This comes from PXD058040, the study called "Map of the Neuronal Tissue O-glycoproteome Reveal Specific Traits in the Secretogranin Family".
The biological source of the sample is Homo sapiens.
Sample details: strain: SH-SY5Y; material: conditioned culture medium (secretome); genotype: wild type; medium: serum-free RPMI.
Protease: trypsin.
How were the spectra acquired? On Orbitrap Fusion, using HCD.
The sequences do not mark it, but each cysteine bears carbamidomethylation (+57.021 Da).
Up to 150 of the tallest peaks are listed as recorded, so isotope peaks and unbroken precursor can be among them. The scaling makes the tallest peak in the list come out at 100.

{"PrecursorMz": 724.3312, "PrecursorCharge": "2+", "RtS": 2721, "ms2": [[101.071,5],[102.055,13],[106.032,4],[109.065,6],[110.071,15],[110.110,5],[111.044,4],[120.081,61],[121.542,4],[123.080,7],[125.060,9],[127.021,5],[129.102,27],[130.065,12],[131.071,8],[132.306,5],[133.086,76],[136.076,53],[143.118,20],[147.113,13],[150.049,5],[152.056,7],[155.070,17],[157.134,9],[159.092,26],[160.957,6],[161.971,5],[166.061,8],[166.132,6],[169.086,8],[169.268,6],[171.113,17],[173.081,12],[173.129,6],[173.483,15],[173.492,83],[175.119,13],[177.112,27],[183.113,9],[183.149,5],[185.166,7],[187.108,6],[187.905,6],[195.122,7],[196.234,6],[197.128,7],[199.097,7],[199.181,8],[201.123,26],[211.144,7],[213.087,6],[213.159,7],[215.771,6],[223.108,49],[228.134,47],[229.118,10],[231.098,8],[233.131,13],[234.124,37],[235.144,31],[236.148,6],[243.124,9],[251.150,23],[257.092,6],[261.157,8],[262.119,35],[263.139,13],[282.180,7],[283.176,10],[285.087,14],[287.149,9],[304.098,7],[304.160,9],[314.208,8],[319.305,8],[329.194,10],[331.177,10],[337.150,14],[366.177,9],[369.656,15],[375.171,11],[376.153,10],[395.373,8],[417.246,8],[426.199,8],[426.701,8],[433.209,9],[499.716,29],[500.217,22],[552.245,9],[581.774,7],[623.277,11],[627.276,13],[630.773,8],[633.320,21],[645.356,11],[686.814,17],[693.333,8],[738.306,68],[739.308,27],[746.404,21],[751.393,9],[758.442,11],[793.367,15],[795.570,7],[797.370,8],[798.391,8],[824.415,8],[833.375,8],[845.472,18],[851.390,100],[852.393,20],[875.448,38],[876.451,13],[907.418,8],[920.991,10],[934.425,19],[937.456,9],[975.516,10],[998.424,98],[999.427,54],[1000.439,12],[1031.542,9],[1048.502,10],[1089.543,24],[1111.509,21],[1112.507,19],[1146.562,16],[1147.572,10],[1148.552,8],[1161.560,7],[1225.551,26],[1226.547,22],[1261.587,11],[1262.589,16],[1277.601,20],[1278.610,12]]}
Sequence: IHDGEADIM[Oxidation]INFG - 0.99
Modified residues: oxidation on M9
Chemical formula: C62H94N16O22S
Intensity explained: 38%
Source protein: 72 kDa type IV collagenase (MMP2, P08253)
Location: 162-174
Protein's organism: Homo sapiens
Cleavage: one end was not made by the enzyme
Order not shown by the fragments: I1-H2, G4-E5
Marked peaks: b8+ = 851.390, b9+ = 998.424, b7+ = 738.306, Imm-F = 120.081, b9+ M+1 = 999.427, y2+ = 223.108, b9++ = 499.716, b7+ M+1 = 739.308, b11+ = 1225.551, b2+ = 251.150, b9++ M+1 = 500.217, b11+ M+1 = 1226.547, b10+ = 1111.509, b8+ M+1 = 852.393, b10+ M+1 = 1112.507, b9-CH4SO+ = 934.425, b12++ = 686.814, Imm-H = 110.071, b7++ = 369.656, y3+ = 337.150, Imm-E = 102.055, b9+ M+2 = 1000.439, int M[Oxidation]IN = 375.171, b6+ = 623.277, int DIM[Oxidation] = 376.153, b3+ = 366.177, y4-NH3+ = 433.209, b5+ = 552.245, b8-H2O+ = 833.375, b8++ M+1 = 426.701, y6-NH3+ = 693.333, b8++ = 426.199, b11-CH4SO+ = 1161.560